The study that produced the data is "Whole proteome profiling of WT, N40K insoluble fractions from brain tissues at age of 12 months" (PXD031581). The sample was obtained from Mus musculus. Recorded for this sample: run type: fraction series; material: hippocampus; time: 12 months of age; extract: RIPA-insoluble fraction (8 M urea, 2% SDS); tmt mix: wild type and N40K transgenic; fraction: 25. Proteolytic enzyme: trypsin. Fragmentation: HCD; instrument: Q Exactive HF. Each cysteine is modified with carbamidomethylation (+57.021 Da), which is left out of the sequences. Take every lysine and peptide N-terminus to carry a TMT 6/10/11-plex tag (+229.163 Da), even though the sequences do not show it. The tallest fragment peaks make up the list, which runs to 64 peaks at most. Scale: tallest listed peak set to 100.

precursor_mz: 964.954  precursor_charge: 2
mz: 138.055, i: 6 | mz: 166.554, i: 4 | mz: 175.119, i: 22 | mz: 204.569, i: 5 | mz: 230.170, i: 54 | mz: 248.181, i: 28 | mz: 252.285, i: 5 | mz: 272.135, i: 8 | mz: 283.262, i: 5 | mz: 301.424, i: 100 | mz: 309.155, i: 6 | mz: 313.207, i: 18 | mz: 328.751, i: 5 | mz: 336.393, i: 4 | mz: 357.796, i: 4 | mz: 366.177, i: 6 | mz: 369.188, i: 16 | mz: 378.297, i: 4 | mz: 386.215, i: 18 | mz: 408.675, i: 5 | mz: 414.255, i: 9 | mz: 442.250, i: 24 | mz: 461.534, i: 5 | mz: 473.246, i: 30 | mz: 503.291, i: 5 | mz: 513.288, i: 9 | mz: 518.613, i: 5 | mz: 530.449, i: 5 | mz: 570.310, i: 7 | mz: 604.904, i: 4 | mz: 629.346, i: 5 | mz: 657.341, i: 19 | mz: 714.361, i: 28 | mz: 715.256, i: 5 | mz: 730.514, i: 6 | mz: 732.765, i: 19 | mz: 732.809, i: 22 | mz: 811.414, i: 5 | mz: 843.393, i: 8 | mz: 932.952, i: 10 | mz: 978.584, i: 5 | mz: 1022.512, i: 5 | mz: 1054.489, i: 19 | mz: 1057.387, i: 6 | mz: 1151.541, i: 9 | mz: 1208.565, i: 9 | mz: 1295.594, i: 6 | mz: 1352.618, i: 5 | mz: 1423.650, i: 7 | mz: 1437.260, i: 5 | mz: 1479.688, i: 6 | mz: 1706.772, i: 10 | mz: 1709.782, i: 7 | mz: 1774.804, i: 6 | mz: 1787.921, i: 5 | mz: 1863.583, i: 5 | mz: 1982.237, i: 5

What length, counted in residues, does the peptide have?
The peptide has 18 residues.

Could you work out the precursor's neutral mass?
Taking the proton mass 1.00728 off the m/z and then multiplying by 2 gives 1927.893 Da.

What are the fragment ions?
{"y1": 175.119, "intact tag": 230.170, "y2-NH3": 272.135, "internal-GPPG": 309.155, "internal-PGGPG": 366.177, "y3-NH3": 369.188, "y3": 386.215, "b2-CH4SO": 442.250, "y4": 473.246, "b3-CH4SO": 513.288, "b4-CH4SO": 570.310, "b5-CH4SO": 657.341, "b6-CH4SO": 714.361, "b7-CH4SO": 811.414, "y8": 843.393, "precursor-CH4SO++": 932.952, "b10-CH4SO": 1022.512, "y11": 1054.489, "y12": 1151.541, "y13": 1208.565, "y14": 1295.594, "y15": 1352.618, "y16": 1423.650, "b15-CH4SO": 1479.688}

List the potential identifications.
* M[+15.9949]EAGSGPPGGPGSESPNR, 99%

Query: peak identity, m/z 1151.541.
Ion: y12. m/z: 1151.541. Corresponds to the last 12 residues (PPGGPGSESPNR), charge 1+.

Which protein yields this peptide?
IQ motif and SEC7 domain-containing protein 2 (Iqsec2, Q5DU25), residues 1 to 18.